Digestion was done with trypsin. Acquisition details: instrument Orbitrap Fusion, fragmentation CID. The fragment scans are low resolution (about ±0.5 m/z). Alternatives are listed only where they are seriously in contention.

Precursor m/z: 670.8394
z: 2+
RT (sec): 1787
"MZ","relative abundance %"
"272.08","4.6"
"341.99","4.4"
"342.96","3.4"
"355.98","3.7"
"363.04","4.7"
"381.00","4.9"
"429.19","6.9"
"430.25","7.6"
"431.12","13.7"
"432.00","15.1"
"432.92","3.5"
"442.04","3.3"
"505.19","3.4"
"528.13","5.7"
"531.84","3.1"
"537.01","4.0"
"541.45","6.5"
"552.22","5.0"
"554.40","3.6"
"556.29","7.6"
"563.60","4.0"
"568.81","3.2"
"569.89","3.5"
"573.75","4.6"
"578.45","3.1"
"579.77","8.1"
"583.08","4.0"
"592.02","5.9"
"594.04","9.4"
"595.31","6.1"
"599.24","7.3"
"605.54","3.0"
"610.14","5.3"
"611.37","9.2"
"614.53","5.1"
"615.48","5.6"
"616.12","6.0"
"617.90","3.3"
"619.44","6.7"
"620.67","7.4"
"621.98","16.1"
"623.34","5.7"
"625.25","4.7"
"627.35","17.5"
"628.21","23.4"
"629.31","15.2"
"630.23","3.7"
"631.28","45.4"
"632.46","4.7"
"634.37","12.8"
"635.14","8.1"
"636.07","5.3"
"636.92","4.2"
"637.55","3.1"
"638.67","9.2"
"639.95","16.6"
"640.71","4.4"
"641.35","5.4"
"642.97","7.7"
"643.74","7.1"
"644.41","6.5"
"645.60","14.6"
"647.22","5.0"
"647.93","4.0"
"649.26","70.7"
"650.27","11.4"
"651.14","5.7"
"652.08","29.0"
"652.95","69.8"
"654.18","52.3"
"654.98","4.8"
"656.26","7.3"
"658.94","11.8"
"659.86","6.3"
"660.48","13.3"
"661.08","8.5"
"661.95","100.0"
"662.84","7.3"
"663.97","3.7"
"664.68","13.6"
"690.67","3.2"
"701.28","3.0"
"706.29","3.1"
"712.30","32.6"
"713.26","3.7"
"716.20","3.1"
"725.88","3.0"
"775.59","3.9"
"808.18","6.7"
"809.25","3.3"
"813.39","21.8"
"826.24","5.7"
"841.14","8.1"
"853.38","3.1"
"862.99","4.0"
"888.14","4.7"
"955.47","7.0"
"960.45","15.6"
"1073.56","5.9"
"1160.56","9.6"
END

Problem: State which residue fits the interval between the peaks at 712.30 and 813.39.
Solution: Gap of 101.09 observed, consistent with residue mass 101.05 for threonine (T).

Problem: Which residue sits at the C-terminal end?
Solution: Arginine [R].

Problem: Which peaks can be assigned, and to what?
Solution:
y2 272.08
y6 712.30
y7 813.39
y8 960.45
y9 1073.56
y10 1160.56
b4 528.13
b5 629.31
b8 955.47
b3-H2O 363.04
precursor-H2O++ 661.95
b5 M+1 630.23
y6 M+1 713.26

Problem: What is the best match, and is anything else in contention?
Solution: [Carbamyl]-HSIFTPQTNPR (highly likely)